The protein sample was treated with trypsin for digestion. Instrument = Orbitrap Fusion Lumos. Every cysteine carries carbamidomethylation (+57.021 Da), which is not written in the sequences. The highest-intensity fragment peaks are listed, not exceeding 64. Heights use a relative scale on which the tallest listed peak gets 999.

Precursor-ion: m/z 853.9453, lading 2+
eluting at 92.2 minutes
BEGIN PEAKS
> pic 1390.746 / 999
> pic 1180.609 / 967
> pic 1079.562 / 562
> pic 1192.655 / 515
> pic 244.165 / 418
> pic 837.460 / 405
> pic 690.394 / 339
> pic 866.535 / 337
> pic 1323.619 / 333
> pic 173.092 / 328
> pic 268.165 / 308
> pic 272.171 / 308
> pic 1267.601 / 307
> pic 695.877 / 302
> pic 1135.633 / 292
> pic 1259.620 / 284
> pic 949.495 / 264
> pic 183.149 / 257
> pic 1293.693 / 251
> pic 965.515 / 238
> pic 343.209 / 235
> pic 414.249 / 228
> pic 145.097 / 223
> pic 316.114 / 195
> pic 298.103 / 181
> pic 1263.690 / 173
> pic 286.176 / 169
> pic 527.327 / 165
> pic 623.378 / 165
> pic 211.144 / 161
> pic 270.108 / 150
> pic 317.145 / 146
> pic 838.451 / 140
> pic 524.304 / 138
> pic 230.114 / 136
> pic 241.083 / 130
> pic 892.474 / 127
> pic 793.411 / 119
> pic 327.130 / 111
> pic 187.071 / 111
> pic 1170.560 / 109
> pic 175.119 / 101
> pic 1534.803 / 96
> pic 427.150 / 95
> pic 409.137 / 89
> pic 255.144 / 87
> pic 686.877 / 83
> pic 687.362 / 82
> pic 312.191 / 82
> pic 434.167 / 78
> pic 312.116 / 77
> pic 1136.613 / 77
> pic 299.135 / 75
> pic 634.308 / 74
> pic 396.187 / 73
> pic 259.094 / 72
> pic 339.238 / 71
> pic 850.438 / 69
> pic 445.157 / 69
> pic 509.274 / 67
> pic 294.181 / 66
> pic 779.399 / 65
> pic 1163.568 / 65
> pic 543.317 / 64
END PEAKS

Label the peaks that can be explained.
mz,ion
175.12,y1+ +R
272.17,y2+ +P
343.21,y3+ +A
414.25,y4+ +A
527.33,y5+ +L
690.39,y6+ +Y
837.46,y7+ +F
965.52,y8+ +Q
1079.56,y9+ +N
1180.61,y10+ +T
1293.69,y11+ +L
1390.75,y12+ +P
695.88,y12++
1534.80,y14+ +GS
173.09,b2+ +TA
230.11,b3+ +G
317.15,b4+ +S
255.14,y2-NH3+
686.88,y12-H2O++
687.36,y12-NH3++
299.14,b4-H2O+
396.19,b5-H2O+
509.27,b6-H2O+
145.10,a2+
183.15,int PL-CO
211.14,int PL
294.18,int PLT-H2O
312.19,int PLT

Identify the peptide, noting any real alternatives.
TAGSPLTNQFYLAAPR
Confidence in the match: very high

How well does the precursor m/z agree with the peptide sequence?
Calculation gives m/z 853.9467, hence an error of -1.6 ppm.

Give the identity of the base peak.
The ion observed at m/z 1390.746 is y12+. It represents the last 12 residues (PLTNQFYLAAPR), charge 1+.

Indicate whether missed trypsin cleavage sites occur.
It has none.

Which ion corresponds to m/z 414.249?
At m/z 414.249 the ion is y4+, which denotes the last 4 residues (AAPR), charge 1+.